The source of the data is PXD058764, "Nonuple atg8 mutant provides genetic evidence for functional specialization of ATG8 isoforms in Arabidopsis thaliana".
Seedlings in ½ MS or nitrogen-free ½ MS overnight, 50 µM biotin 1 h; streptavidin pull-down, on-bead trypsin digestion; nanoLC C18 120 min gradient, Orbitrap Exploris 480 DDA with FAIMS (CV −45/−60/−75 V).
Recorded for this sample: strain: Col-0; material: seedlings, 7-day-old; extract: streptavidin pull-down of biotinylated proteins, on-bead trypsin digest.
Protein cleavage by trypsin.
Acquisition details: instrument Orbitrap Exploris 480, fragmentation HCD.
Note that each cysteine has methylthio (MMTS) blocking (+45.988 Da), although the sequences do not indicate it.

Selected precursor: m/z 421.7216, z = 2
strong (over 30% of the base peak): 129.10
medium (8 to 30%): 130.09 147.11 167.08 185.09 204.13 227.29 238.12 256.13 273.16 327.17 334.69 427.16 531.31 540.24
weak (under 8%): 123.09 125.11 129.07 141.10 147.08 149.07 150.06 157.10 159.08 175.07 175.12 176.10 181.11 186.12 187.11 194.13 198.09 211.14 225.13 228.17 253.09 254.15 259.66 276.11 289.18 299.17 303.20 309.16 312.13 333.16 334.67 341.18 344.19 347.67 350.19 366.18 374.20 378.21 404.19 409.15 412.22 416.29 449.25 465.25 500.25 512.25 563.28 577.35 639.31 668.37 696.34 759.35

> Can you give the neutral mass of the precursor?
Mass (neutral) 841.429 Da, computed as (m/z − 1.00728) × 2.

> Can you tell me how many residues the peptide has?
Number of residues: 8.

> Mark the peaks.
147.11: y1+ +K; 204.13: y2+ +G; 303.20: y3+ +V; 416.29: y4+ +I; 531.31: y5+ +D; 668.37: y6+ +H; 334.69: y6++; 378.21: y7++ +S; 175.07: b2+ +SS; 312.13: b3+ +H; 427.16: b4+ +D; 540.24: b5+ +I; 639.31: b6+ +V; 696.34: b7+ +G; 129.10: y1-H2O+; 130.09: y1-NH3+; 186.12: y2-H2O+; 187.11: y2-NH3+; 409.15: b4-H2O+; 147.08: a2+; 512.25: a5+; 366.18: internal-HDI; 465.25: internal-HDIV

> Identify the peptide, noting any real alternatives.
SSHDIVGK
How sure: very strong
Other candidates: none